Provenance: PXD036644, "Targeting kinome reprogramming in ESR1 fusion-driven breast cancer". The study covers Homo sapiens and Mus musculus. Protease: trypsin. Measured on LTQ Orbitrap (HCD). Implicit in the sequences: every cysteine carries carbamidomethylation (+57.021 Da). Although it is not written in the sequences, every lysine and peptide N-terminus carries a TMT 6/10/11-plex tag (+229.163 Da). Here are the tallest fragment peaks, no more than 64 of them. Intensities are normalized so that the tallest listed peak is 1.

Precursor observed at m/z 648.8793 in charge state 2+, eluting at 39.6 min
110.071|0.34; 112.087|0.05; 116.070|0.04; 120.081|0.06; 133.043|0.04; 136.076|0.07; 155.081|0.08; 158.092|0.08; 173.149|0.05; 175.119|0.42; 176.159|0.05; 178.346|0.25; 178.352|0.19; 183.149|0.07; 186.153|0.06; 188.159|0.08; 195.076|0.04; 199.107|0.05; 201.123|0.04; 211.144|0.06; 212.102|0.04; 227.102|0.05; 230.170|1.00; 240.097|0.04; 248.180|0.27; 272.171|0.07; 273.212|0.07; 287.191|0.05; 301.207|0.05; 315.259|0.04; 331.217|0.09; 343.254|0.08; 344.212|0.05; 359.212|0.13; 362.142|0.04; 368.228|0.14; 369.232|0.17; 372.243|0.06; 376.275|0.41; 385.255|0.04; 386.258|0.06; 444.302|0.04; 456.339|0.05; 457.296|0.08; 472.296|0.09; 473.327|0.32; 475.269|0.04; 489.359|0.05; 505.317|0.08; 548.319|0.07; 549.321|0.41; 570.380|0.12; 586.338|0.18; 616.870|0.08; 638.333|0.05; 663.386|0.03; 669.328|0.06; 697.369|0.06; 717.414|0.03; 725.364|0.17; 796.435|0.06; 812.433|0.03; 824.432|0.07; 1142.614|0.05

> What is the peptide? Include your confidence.
GSTYSVPK
Confidence: confident, 99%
Alternatives: -

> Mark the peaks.
376.28 y1; 473.33 y2; 287.19 b1; 475.27 b3; 638.33 b4; 725.36 b5; 824.43 b6; 697.37 a5; 796.44 a6; 136.08 immonium Y; 230.17 cleaved tag